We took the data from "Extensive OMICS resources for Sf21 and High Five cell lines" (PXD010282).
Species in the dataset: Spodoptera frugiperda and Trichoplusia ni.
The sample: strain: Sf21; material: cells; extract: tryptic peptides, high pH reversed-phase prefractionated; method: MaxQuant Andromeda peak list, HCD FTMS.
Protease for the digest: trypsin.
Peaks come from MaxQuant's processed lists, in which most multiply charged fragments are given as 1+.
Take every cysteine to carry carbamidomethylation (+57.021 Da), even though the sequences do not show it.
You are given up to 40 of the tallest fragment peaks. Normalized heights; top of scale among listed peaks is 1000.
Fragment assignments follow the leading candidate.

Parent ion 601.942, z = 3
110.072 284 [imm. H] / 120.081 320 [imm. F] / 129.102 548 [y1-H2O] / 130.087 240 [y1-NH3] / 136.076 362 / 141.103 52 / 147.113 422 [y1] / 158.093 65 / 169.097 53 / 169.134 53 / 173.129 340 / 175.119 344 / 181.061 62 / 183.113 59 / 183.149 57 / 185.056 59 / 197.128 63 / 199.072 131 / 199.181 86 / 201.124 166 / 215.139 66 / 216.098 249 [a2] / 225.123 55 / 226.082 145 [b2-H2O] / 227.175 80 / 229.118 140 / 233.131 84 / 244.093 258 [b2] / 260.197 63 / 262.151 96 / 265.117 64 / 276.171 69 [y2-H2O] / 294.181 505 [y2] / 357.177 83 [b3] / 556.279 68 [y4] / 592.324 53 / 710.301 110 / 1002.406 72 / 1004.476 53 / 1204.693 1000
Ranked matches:
* NELQGGHHIM(ox)DFDFK (confidence 90%)
Molecular formula: C79H114N22O25S
Matched intensity: 45%
Backbone bonds with an ion: 5 of 14
Residues whose order the peaks leave open: N1-E2, Q4-D11, F12-D13